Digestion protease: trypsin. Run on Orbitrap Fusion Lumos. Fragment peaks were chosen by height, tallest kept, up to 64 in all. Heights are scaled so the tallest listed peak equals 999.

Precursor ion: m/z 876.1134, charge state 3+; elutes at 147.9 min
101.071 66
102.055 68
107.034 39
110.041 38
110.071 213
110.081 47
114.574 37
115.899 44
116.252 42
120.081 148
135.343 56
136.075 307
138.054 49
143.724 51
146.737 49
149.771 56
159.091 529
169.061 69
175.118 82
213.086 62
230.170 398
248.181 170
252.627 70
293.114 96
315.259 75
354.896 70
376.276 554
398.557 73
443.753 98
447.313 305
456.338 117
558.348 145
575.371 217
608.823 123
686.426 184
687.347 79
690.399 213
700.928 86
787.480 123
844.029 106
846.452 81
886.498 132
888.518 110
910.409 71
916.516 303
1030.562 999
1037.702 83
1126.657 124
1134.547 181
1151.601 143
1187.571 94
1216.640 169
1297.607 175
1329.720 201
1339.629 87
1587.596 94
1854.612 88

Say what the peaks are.
376.276: y1 +K[TMT6plex]; 447.313: y2 +A; 575.371: y3 +Q; 690.399: y4 +D; 1134.547: y8; 1297.607: y9 +Y; 456.338: b2 +[TMT6plex]-LL; 686.426: b4 +TE; 787.480: b5 +T; 916.516: b6 +E; 1030.562: b7 +N; 1216.640: b8 +W; 1329.720: b9 +L; 558.348: y3-NH3; 315.259: a1; 888.518: a6; 293.114: int(YE); 101.071: imm(Q); 102.055: imm(E); 136.075: imm(Y); 159.091: imm(W); 230.170: tag ion

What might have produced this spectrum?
{"[TMT6plex]-LLTETENWLYEEGEDQAK[TMT6plex]": "99%"}

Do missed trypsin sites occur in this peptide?
No, none.

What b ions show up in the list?
b2, b4, b5, b6, b7, b8 and b9.

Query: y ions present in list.
y1, y2, y3, y4, y8 and y9.

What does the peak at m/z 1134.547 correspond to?
The peak at m/z 1134.547 is the ion y8, which here means the last 8 residues (EEGEDQAK), charge 1+.